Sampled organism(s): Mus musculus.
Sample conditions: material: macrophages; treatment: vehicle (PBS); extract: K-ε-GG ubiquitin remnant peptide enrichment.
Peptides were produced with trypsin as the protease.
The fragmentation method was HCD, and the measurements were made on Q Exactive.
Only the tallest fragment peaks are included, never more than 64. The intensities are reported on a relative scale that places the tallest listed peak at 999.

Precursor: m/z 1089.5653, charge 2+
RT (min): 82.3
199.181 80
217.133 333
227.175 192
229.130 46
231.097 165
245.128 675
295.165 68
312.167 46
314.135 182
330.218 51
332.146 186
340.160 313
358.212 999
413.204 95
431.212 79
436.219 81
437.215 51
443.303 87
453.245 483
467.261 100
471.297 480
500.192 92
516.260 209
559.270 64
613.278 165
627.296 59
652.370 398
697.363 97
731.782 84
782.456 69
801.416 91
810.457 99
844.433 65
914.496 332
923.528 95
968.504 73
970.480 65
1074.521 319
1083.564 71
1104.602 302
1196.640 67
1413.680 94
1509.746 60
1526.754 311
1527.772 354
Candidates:
#1 TETVQK(gg)LC(cam)PGGQLPFLLY, probability 99%
Modifications: a diglycine remnant of ubiquitin on K6 and carbamidomethylation on C8
Monoisotopic mass: 2177.1191 Da
Precursor error: -1.4 ppm
Bonds covered: 10 of 17
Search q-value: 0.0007
Organism: Mus musculus
Peptide ends: one end was not made by the enzyme
What each peak is: 295.165 = y2, 652.370 = y5, 1104.602 = y10, 231.097 = b2, 332.146 = b3, 431.212 = b4, 559.270 = b5, 801.416 = b6, 914.496 = b7, 1074.521 = b8, 1413.680 = b12, 1526.754 = b13, 314.135 = b3-18, 413.204 = b4-18, 1509.746 = b13-17, 340.160 = int. PGGQ, 358.212 = int. LPF, 453.245 = int. PGGQL, 471.297 = int. LPFL, 516.260 = int. K(gg)LC(cam)